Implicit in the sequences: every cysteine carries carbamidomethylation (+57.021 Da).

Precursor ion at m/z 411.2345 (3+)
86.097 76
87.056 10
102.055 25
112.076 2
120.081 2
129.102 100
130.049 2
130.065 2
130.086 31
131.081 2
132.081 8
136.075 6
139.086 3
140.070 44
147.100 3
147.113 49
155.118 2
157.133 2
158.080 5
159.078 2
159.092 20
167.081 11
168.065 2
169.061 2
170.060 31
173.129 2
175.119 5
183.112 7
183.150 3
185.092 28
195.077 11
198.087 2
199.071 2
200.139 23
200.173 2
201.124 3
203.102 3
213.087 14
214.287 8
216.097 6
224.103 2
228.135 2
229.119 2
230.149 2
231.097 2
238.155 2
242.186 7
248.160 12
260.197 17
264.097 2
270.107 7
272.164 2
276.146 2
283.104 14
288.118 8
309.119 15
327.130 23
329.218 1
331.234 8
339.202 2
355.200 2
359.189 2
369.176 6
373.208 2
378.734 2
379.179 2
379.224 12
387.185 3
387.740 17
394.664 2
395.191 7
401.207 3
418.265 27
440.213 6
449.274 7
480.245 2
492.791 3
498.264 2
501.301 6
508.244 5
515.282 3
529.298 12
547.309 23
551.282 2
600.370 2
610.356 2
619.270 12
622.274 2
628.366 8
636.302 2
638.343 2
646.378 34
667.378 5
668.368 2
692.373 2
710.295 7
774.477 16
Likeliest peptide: ETNIKVESAIK
How sure: 99%
Could also be: none close
Elemental formula: C53H94N14O19 | Share of listed intensity explained: 63% | Cleavages seen: 8 of 10 | Measured neutral mass: 1230.682 Da | Stretches of unproven order: E1-T2, N3-I4
Ion assignments: 129.102 (y1-H2O) | 86.097 (immonium L/I) | 147.113 (y1) | 646.378 (y6) | 130.086 (y1-NH3) | 418.265 (y4) | 102.055 (a1) | 547.309 (y5) | 200.139 (int(NI-CO)) | 327.130 (b3-H2O) | 260.197 (y2) | 387.740 (y7²⁺) | 774.477 (y7) | 213.087 (b2-H2O) | 529.298 (y5-H2O) | 379.224 (y7-NH3²⁺) | 87.056 (immonium N) | 628.366 (y6-H2O) | 331.234 (y3) | 288.118 (int(ESA)) | 242.186 (y2-H2O) | 270.107 (int(ESA-H2O)) | 501.301 (y9²⁺) | 440.213 (b4-H2O) | 216.097 (int(TN)) | 667.378 (b6-H2O) | 492.791 (y9-NH3²⁺) | 387.185 (int(VESA)) | 203.102 (a2) | 201.124 (y4-NH3²⁺) | 378.734 (y7-H2O²⁺) | 229.119 (int(VE)) | 159.078 (int(SA)) | 131.081 (int(SA-CO)) | 228.135 (int(NI)) | 668.368 (b6-NH3) | 231.097 (b2) | 198.087 (int(TN-H2O))

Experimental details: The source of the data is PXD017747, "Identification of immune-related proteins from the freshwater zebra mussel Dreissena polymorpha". The sample was obtained from Dreissena polymorpha. Digestion was done with trypsin. Source instrument: Q Exactive HF.